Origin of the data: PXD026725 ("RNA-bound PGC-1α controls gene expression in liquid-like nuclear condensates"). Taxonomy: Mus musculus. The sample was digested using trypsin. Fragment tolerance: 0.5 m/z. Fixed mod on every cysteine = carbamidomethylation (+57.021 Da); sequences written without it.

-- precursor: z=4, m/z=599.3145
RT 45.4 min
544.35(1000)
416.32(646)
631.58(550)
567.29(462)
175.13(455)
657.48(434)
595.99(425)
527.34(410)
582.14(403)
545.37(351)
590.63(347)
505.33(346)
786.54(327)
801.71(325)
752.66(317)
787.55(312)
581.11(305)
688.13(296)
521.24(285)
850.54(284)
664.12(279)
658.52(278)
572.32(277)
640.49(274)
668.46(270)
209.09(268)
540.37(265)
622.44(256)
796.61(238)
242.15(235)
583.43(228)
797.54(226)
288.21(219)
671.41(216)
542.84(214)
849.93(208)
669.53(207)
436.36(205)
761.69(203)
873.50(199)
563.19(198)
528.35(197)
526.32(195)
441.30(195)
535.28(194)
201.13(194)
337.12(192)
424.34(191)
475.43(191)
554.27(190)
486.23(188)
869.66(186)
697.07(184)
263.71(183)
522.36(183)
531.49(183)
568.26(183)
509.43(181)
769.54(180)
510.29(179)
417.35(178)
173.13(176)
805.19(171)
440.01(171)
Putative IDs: {"EALQQGKTSHQALESELQQLR": "99%"}
Formula: C100H168N32O36
Precursor mass error: -0.4 ppm
Cleavages seen: 9 of 20
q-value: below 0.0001
Order not shown by the fragments: E1-A2, L3-L13
Fragment annotation: 175.13 = y1, 288.21 = y2, 416.32 = y3, 544.35 = y4, 657.48 = y5, 786.54 = y6, 873.50 = y7, 201.13 = b2, 697.07 = b13^2, 805.19 = b15^2, 869.66 = b16^2, 526.32 = y4-H2O, 527.34 = y4-NH3, 595.99 = b11-H2O^2, 173.13 = a2, 417.35 = y3 13C, 545.37 = y4 13C